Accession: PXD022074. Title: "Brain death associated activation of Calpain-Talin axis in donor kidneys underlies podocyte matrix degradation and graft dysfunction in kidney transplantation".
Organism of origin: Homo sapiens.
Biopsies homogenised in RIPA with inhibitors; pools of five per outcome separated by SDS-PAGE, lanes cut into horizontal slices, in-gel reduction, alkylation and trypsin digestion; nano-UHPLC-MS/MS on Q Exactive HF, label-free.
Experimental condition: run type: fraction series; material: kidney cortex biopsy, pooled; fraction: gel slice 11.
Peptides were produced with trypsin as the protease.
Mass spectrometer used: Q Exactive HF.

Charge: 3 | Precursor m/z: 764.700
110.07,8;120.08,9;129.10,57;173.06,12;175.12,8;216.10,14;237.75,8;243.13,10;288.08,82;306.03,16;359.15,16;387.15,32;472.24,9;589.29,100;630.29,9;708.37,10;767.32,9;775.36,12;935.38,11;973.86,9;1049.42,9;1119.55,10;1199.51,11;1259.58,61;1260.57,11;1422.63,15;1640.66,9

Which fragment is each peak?
173.06	b2
175.12	y1
243.13	int. IE
288.08	b3
359.15	a4
387.15	b4
589.29	y5
630.29	y11^2
775.36	y7
935.38	y8
1049.42	y9
1259.58	y11
1422.63	y12

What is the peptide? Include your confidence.
- N[Deamidated]GDVIELKYPLNC[Carbamidomethyl]ADPTSER (good)

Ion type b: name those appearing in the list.
b2, b3 and b4.

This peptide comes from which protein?
Tyrosine-protein phosphatase non-receptor type 11 (PTPN11, Q06124), residues 92 to 111.